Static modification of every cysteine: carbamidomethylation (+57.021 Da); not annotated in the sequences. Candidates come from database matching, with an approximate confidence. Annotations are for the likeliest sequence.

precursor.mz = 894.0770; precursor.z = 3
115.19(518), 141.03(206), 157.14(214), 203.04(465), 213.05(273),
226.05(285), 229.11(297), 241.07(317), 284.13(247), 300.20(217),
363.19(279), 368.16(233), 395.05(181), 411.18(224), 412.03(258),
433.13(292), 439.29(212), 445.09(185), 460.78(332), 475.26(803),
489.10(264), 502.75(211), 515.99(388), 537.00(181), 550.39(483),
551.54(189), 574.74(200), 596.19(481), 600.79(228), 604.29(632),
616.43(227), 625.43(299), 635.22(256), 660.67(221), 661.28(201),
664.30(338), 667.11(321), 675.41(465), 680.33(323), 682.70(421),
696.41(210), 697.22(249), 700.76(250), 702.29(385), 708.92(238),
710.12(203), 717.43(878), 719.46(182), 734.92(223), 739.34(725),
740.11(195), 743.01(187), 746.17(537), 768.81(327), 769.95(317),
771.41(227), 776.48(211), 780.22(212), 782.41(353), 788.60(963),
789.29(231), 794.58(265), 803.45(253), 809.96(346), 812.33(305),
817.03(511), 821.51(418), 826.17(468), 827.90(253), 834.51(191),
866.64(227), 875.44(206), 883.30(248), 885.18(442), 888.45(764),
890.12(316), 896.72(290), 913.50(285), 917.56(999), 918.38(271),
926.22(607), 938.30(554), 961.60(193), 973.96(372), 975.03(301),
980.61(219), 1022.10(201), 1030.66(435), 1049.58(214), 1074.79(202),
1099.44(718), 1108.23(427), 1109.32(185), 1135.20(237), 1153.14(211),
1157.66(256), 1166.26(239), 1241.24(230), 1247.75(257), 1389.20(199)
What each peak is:
604.29,y5
717.43,y6
788.60,y7
395.05,y7²⁺
917.56,y8
1030.66,y9
515.99,y9²⁺
660.67,y11²⁺
300.20,b5²⁺
913.50,b8
1099.44,b10
550.39,b10²⁺
746.17,b13²⁺
826.17,b14²⁺
771.41,y7-NH3
157.14,a2 or y1-H2O
888.45,prec-H2O³⁺
918.38,y8+i
Hits:
1) IAEREQGEGEFDECLEALDDAKR | 99%
Theoretical neutral mass: 2679.2082 Da; Bonds covered: 10 of 22; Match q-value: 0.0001; Measured neutral mass: 2679.209 Da; Order not shown by the fragments: I1-E5, Q6-E8, G9-E10, F11-D12, D19-R23

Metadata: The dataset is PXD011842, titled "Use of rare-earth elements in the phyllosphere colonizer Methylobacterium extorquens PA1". Biological source: Methylorubrum extorquens PA1. Conditions of this sample: strain: PA1; material: bacterial cells; setting: in planta (Arabidopsis thaliana phyllosphere). Protease: trypsin. Instrument: Orbitrap Fusion, HCD. MS2 resolution: low (0.5 m/z tolerance).